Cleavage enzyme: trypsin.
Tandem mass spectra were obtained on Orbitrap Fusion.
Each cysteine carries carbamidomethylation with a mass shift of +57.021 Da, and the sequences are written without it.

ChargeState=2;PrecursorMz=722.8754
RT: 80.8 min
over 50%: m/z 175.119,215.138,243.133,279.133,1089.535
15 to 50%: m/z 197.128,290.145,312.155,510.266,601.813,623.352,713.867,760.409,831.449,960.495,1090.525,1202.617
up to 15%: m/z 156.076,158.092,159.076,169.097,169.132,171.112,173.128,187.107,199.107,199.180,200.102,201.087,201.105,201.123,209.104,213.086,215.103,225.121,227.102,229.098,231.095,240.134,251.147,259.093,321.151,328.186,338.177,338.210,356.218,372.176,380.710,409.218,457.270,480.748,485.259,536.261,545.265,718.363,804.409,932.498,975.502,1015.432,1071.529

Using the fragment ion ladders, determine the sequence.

The neutral mass calculated from the precursor m/z 722.8754 and charge 2+ is 1443.736 Da.

y ions read from the C-terminal end; the starting point is water plus a proton (19.018):
y1 175.119: +156.101 = R
y2 338.177: +163.058 = Y
y3 409.218: +71.041 = A
y4 510.266: +101.048 = T
y5 623.352: +113.086 = L/I
y6 760.409: +137.057 = H
y7 831.449: +71.040 = A
y8 960.495: +129.046 = E
y9 1089.535: +129.040 = E
y10 1202.617: +113.082 = L/I
From the final y ion to the full peptide (MH+): 242.13 = a gap that may be E + L/I, or K + N (this step gives no order)

b ions: N-terminus first, starting mass one proton (1.007):
b2 243.133: +242.126 = a gap that may be E + L/I, or K + N (this step gives no order)
b3 356.218: +113.085 = L/I
b4 485.259: +129.041 = E

From these steps alone: {242.126}LEEAHLTAYR. Each L may be isoleucine.

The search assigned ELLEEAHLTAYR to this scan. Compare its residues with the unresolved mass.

The gap of 242.126 is EL, calculated 242.127.
The whole peptide comes to 1443.736 Da, against 1443.736 measured.

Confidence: 0.99
Annotated peaks:
158.092 y1-NH3+
175.119 y1+
201.087 int(EA)
209.104 int(AH)
215.138 a2+
225.121 b2-H2O+
243.133 b2+
259.093 int(EE)
321.151 y2-NH3+
338.177 y2+
338.210 b3-H2O+
356.218 b3+
372.176 int(LEE)
380.710 y6++
409.218 y3+
480.748 y8++
485.259 b4+
510.266 y4+
536.261 y9-H2O++
545.265 y9++
601.813 y10++
623.352 y5+
713.867 p-H2O++
760.409 y6+
831.449 y7+
960.495 y8+
1071.529 y9-H2O+
1089.535 y9+
1202.617 y10+